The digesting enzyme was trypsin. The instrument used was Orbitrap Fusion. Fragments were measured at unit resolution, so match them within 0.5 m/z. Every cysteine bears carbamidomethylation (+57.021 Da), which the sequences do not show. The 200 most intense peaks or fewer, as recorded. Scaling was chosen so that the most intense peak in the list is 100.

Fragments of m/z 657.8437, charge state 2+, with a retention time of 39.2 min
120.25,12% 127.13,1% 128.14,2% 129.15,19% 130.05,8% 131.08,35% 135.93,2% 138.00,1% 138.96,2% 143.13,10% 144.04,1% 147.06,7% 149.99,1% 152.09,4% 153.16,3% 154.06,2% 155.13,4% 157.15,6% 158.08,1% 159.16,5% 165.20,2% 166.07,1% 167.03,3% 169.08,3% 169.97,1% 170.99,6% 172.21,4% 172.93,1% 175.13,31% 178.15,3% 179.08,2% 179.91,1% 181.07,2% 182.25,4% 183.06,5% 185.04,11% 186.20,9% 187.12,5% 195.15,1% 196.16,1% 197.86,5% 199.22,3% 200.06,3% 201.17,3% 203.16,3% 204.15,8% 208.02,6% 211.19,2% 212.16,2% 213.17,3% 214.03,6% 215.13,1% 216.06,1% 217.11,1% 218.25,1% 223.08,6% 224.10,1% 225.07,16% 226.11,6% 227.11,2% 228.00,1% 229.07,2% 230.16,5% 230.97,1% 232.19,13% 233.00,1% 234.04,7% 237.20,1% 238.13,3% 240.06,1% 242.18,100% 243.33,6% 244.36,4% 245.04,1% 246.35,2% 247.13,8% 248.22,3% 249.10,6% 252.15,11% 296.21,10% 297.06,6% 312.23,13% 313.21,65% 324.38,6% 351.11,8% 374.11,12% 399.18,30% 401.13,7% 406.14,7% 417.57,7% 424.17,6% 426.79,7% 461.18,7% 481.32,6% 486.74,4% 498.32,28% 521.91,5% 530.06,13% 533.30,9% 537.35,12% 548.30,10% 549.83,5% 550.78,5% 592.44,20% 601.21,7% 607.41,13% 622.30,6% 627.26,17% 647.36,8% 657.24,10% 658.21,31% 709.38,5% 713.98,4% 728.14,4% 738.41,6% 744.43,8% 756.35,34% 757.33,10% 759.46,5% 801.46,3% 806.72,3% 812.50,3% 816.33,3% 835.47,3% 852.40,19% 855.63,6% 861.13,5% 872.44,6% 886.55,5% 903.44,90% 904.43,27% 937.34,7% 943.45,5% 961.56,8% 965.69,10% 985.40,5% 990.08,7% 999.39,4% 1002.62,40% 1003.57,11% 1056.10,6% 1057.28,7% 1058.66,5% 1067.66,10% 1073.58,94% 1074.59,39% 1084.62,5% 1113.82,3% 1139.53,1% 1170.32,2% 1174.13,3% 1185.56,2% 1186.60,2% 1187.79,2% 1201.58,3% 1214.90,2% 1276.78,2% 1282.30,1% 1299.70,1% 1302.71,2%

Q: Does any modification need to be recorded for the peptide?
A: No, there is none to report.

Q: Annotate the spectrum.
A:
120.25  immonium F
157.15  y1-H2O
175.13  y1
225.07  b2-NH3
242.18  b2
296.21  b3-NH3
312.23  y2
313.21  b3
399.18  y3
481.32  y4-NH3
498.32  y4
537.35  y9^2+
592.44  y10-H2O^2+
627.26  y5
738.41  y6-H2O
756.35  y6
757.33  y6 isotope
903.44  y7
904.43  y7 isotope
1002.62  y8
1003.57  b9
1073.58  y9
1074.59  y9 isotope
1201.58  y10

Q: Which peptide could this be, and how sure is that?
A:
- LQAVFEEVSHR	0.99